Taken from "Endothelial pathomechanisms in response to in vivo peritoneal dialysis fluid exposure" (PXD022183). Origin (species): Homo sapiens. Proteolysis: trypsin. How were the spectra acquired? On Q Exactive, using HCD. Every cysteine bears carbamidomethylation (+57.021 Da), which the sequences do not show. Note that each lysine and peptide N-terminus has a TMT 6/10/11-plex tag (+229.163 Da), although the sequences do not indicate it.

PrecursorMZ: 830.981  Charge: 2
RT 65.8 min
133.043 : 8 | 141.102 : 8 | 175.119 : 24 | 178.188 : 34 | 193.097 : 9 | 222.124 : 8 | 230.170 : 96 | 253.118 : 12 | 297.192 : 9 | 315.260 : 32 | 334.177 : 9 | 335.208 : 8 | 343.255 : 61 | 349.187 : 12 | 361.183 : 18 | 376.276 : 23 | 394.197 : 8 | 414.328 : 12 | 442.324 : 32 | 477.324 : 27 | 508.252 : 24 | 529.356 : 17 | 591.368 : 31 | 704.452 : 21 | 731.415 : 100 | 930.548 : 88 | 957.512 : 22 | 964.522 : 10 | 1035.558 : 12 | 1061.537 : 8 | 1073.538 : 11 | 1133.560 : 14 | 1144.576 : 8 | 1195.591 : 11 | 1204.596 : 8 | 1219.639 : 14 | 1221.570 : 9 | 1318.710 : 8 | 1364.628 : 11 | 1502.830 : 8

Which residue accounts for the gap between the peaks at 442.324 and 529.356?
Peak-to-peak difference 87.032; matches serine (S), residue mass 87.032.

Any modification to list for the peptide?
Nope.

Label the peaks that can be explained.
ion	m/z
b5+	731.415
whole tag	230.170
y6+	930.548
b1+	343.255
b2+	442.324
a1+	315.260
y3+	591.368
y2+	477.324
y1+	376.276
b7+	957.512
y4+	704.452
b3+	529.356
y9+	1219.639
a2+	414.328
y10+	1318.710

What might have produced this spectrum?
LVSSDPEINTK [near certain]